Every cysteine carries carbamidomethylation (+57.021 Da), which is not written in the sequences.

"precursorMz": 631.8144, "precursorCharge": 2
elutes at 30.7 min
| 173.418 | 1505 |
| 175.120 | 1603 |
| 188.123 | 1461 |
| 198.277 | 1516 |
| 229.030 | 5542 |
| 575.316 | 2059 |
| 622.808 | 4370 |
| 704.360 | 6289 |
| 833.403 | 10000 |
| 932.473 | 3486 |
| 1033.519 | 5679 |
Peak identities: y1 at 175.120; y5 at 575.316; y6 at 704.360; y7 at 833.403; y8 at 932.473; y9 at 1033.519; prec-H2O^2 at 622.808
Top candidate: QTTVEETAVER (0.99)
Mods: none
Elemental formula: C51H87N15O22
Calculated mass: 1261.6150 Da
Share of listed intensity explained: 77%
Cleavages seen: 6 of 10
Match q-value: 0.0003
Protein: Ankyrin-3 (ANK3, Q12955)
Measured neutral mass: 1261.614 Da

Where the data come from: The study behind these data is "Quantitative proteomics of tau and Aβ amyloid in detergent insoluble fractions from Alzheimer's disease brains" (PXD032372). Taxon: Homo sapiens. Sample conditions: material: frontal cortex; clinical group: Alzheimer's disease. Proteins were proteolysed with trypsin. These are HCD spectra acquired on Orbitrap Eclipse.